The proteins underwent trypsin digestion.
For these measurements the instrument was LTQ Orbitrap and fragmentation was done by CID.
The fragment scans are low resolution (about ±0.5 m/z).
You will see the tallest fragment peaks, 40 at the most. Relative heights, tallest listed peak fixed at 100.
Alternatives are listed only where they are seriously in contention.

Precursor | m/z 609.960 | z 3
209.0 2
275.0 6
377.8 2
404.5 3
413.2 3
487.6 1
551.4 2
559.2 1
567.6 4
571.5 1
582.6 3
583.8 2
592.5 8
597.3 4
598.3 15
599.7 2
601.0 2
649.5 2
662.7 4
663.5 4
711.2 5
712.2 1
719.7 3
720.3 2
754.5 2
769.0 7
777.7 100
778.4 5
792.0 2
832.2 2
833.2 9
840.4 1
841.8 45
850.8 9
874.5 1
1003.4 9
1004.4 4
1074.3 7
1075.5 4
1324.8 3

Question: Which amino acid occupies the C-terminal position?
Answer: Lysine (K)

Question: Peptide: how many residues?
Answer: 14 residues long.

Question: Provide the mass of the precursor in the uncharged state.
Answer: Applying (m/z − 1.00728) × 3 yields 1826.858 Da.

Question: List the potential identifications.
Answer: YFRDEYEAHINDKK - almost certain, 99%

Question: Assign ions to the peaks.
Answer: {"777.7": "b12(2+)", "841.8": "b13(2+)", "833.2": "y13(2+)", "1003.4": "b7", "1074.3": "b8", "275.0": "y2", "711.2": "b5", "1004.4": "b7+i", "662.7": "b10(2+)", "597.3": "b9-H2O(2+)", "413.2": "y7(2+)", "719.7": "b11(2+)", "377.8": "y6(2+)", "712.2": "b5+i"}

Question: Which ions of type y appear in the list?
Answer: y2, y6, y7 and y13.

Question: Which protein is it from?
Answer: NADH-quinone oxidoreductase subunit NuoF (hndC_1, A0A1F2PMM4, Acetobacterium wieringae), residues 519 to 532; it is shared, with other genes numbering 1.